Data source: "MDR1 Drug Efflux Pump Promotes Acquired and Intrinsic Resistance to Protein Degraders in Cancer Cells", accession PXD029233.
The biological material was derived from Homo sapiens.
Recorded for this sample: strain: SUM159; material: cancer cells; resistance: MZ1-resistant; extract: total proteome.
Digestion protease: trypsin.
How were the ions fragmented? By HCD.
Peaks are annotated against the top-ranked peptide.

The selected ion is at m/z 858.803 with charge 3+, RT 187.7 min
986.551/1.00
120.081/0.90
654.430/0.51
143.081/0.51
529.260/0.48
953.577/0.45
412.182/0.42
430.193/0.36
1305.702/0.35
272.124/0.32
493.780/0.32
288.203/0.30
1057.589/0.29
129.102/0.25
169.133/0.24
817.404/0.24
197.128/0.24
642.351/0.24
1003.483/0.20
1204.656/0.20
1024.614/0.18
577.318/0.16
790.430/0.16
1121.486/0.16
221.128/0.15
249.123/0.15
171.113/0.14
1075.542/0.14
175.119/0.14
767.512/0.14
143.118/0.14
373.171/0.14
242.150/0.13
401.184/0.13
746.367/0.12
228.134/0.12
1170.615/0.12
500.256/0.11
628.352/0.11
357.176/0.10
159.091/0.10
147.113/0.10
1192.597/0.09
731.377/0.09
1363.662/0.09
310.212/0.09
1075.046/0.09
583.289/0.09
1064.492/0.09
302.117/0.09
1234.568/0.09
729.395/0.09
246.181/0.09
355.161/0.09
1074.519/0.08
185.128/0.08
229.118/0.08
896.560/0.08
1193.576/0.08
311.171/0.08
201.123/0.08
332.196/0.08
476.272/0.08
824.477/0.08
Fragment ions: 147.113 y1 +K, 246.181 y2 +V, 476.272 y4 +TE, 577.318 y5 +T, 790.430 y7 +NV, 986.551 y9 +PV, 493.780 y9++, 1057.589 y10 +A, 1204.656 y11 +F, 1305.702 y12 +T, 143.081 b1 +(carb)-V, 272.124 b2 +E, 373.171 b3 +T, 430.193 b4 +G, 529.260 b5 +V, 642.351 b6 +L, 1170.615 b11, 129.102 y1-H2O, 355.161 b3-H2O, 412.182 b4-H2O, 169.133 PV-CO internal, 197.128 PV internal, 201.123 VT internal, 221.128 TF-CO internal, 229.118 EV internal, 249.123 TF internal, 302.117 PGM(ox) internal, 311.171 PVN internal, 401.184 PGM(ox)V internal, 500.256 PGM(ox)VV internal, 120.081 Imm-F
Candidate: (carb)-VETGVLKPGM(ox)VVTFAPVNVTTEVK 85%; or (carb)-VETGVLKP(ox)GMVVTFAPVNVTTEVK 5%
Same sequence; the site is what is uncertain.
Mods: carbamylation on the N-terminus and oxidation on M10
Formula: C115H192N28O36S
Calculated monoisotopic mass: 2573.3775 Da
Explained intensity: 63%
Cleavages seen: 16 of 23
Order taken from the database: K7-V11, P16-V17, N18-V19, T21-E22